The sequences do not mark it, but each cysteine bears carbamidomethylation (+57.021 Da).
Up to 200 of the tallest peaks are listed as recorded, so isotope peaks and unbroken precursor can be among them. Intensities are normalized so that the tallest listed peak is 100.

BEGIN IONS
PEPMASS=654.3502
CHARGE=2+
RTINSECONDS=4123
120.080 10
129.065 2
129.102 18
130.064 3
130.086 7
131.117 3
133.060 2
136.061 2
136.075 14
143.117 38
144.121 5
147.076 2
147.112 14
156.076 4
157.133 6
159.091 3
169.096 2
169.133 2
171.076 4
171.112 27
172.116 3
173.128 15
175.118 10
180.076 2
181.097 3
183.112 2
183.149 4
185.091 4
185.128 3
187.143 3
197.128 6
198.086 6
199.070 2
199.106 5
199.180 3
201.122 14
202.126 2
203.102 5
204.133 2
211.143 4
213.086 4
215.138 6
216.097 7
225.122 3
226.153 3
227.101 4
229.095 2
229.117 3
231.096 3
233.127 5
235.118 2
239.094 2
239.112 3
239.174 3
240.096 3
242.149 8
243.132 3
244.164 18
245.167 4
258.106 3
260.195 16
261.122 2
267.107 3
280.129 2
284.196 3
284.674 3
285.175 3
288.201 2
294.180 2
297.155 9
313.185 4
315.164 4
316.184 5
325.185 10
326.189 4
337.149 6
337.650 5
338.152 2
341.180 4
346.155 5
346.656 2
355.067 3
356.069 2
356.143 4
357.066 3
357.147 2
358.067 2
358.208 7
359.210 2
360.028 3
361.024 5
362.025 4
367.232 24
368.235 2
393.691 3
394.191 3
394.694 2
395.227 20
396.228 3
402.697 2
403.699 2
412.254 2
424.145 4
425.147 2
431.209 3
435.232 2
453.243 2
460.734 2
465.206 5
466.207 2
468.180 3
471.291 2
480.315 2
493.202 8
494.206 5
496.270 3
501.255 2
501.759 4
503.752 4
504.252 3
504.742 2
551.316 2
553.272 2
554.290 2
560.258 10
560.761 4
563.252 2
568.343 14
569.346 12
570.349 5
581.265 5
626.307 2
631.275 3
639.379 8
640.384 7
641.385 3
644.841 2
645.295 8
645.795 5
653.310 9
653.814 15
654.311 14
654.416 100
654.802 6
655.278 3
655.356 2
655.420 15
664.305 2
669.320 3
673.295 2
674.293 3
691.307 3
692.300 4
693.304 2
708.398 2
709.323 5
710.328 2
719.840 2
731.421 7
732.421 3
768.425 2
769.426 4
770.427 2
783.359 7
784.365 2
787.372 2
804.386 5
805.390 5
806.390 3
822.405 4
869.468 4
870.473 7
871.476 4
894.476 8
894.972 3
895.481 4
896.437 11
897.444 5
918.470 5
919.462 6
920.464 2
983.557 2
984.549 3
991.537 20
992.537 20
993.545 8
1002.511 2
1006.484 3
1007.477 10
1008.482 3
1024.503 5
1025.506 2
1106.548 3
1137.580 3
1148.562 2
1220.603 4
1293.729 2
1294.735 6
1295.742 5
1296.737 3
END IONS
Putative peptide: VAIQLNDTHPSL (high)
Modifications: none | Elemental formula: C57H94N16O19 | Calculated mass: 1306.6881 Da | Intensity explained: 19% | Neutral mass: 1306.686 Da | Specificity: one end was not made by the enzyme | Stretches of unproven order: V1-A2, P10-L12
Identified fragments: 143.117 -> a2 | 144.121 -> a2 iso1 | 171.112 -> b2 | 172.116 -> b2 iso1 | 201.122 -> y2-H2O | 202.126 -> y2-H2O iso1 | 284.196 -> b3 | 313.185 -> int. AIQ | 316.184 -> y3 | 395.227 -> b4-NH3 | 396.228 -> b4-NH3 iso1 | 412.254 -> b4 | 435.232 -> y4-H2O | 453.243 -> y4 | 468.180 -> int. NDTH | 503.752 -> y9-H2O++ | 504.252 -> y9-H2O++ iso1 | 554.290 -> y5 | 639.379 -> b6 | 640.384 -> b6 iso1 | 641.385 -> b6 iso2 | 669.320 -> y6 | 783.359 -> y7 | 784.365 -> y7 iso1 | 896.437 -> y8 | 897.444 -> y8 iso1 | 1006.484 -> y9-H2O | 1007.477 -> y9-NH3 | 1008.482 -> y9-NH3 iso1 | 1024.503 -> y9 | 1025.506 -> y9 iso1 | 1137.580 -> y10

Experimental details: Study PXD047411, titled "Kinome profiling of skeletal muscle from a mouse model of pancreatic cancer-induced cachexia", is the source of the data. organism=Mus musculus. The study examines how pancreatic cancer-induced cachexia changes the active kinome of skeletal muscle. Mice received orthotopic pancreatic cancer cells or a sham surgery. Quadriceps muscle was collected when tumour-bearing mice showed cachexia and was profiled by kinase inhibitor bead enrichment and LC-MS/MS. Sample details: strain: C57BL/6J; material: quadriceps muscle; extract: multiplexed kinase inhibitor bead enrichment. The proteins were cleaved with trypsin. The fragmentation method was HCD, and the measurements were made on Q Exactive HF.